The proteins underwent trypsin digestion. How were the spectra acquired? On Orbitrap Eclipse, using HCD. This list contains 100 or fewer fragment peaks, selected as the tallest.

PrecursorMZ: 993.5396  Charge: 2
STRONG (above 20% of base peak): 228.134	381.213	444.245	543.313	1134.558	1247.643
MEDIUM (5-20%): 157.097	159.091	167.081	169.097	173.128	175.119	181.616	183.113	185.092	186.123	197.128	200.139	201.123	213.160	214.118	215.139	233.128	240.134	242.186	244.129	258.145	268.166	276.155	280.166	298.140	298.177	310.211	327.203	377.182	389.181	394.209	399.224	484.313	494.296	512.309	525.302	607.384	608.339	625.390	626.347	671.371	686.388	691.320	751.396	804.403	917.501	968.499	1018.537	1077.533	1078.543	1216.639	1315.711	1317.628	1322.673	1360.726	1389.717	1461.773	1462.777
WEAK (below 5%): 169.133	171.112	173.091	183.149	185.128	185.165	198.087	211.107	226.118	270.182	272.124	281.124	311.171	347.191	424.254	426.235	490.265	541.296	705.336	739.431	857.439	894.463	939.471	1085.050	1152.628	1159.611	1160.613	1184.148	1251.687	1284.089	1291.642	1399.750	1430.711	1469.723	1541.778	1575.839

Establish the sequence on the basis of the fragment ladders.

Precursor m/z = 993.5396, charge = 2+, neutral mass = 1985.065 Da.

Here is the y series, read from the C-terminus and starting from water plus a proton (19.018):
y2 276.155: +257.137 = a gap that could be E + K, or R + T
y3 347.191: +71.036 = A
y4 444.245: +97.054 = P
y5 543.313: +99.068 = V
y6 671.371: +128.058 = Q
y8 917.501: +246.130 = a gap that could be F + V
y9 1077.533: +160.032 = C(+57.02)
y10 1134.558: +57.025 = G
y11 1247.643: +113.085 = L/I
y12 1360.726: +113.083 = L/I
y13 1461.773: +101.047 = T
End of the y ladder to MH+: 524.30 = a gap that this step does not resolve

The b ions, taken from the N-terminus, build up from a proton (1.007):
b2 228.134: +227.127 = a gap that could be A + R, or L/I + N, or Q + V
b ion 525.302: +297.168 = a gap that this step does not resolve
b ion 626.347: +101.045 = T
b ion 739.431: +113.084 = L/I
b ion 1216.639: +477.208 = a gap that this step does not resolve
b ion 1315.711: +99.072 = V

Joining the ladders at b 1216.639 and y 917.501: 147.06 = F

These singly charged ions give only part of the sequence: [gap 227.127][gap 297.168]TLLGC[+57.0215]FVQVPA[gap 257.137]. Leu and Ile weigh the same, so both are written L.

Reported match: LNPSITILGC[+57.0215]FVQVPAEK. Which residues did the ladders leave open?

The gap of 227.127 is LN, calculated 227.127.
The gap of 297.168 is PSI, calculated 297.169.
The gap of 257.137 is EK, calculated 257.138.
The whole peptide comes to 1985.066 Da, against 1985.065 measured.

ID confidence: almost certain, 99%
Peak assignments: 444.245 -> y4, 1134.558 -> y10, 1247.643 -> y11, 228.134 -> b2, 543.313 -> y5, 280.166 -> int PSI-H2O, 394.209 -> b4-H2O, 1462.777 -> y13 isotope, 1461.773 -> y13, 298.140 -> int PAE, 399.224 -> int PSIT, 512.309 -> int PSITI, 185.092 -> int PS, 1360.726 -> y12, 258.145 -> y2-H2O, 167.081 -> int PS-H2O, 626.347 -> b6, 276.155 -> y2, 298.177 -> int PSI, 917.501 -> y8, 671.371 -> y6, 215.139 -> int IT, 173.128 -> int SI-CO, 327.203 -> int VQV, 200.139 -> a2, 201.123 -> int SI, 625.390 -> int PSITIL, 1078.543 -> y9 isotope, 525.302 -> b5, 608.339 -> b6-H2O, 1216.639 -> b11, 169.097 -> int PA, 197.128 -> int VP, 268.166 -> int VPA, 183.113 -> int SI-H2O, 157.097 -> int PS-CO, 1315.711 -> b12, 1077.533 -> y9, 211.107 -> b2-NH3, 169.133 -> int VP-CO, 347.191 -> y3, 739.431 -> b7, 171.112 -> int LG, 424.254 -> int VQVP, 426.235 -> y4-H2O